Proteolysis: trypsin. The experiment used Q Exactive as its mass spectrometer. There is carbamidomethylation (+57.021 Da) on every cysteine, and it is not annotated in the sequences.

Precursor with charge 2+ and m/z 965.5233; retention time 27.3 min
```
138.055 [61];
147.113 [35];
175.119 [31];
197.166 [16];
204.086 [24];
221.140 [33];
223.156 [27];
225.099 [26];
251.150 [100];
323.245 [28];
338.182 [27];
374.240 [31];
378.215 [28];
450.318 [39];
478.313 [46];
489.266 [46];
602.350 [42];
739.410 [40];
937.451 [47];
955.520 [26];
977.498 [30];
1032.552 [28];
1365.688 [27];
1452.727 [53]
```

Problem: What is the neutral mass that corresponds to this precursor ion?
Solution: The m/z less the proton mass (1.00728), all multiplied by 2, is 1929.032 Da.

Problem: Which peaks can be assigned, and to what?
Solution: 147.113 [y1 +K]; 374.240 [y3 +NL]; 489.266 [y4 +D]; 602.350 [y5 +L]; 739.410 [y6 +H]; 1032.552 [y9 +GVH]; 1365.688 [y12 +FGE]; 1452.727 [y13 +S]; 478.313 [b4]; 323.245 [b3-H2O]; 450.318 [a4]; 223.156 [int LH-CO]; 225.099 [int HS]; 251.150 [int LH]; 338.182 [int LHS]

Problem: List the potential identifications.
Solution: KVLHSFGEGVHHLDNLK
Posterior probability: 99%

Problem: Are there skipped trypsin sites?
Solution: 1; cleavage was missed after K1.

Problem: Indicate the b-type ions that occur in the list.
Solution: b4.

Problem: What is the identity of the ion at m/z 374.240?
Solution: Peak m/z 374.240 -> y3: the last 3 residues (NLK), charge 1+.